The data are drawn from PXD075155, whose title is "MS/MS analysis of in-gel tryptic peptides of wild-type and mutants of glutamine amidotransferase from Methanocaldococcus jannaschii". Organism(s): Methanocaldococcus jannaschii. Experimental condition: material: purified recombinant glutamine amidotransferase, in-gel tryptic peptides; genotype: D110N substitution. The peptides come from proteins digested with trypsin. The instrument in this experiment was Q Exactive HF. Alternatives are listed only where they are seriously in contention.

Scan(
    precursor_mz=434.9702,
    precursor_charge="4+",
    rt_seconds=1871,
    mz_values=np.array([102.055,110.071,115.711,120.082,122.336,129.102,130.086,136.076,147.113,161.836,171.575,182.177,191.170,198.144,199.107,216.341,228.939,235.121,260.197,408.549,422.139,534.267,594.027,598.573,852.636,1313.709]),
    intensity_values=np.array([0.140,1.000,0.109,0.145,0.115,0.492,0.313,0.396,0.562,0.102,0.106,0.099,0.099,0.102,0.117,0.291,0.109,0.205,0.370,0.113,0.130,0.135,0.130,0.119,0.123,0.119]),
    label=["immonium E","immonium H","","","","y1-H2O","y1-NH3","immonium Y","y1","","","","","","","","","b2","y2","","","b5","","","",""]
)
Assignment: HPEVAHTEYGNEILK
Match probability: 0.90
Formula: C77H117N21O25
Calculated mass: 1735.8529 Da
Cleavages seen: 4 of 14
From protein: GMP synthase [glutamine-hydrolyzing] subunit A (guaAA, Q58970)
Residues: 163-177
Organism: Methanocaldococcus jannaschii
Precursor neutral mass: 1735.852 Da
Cleavage: one end was not made by the enzyme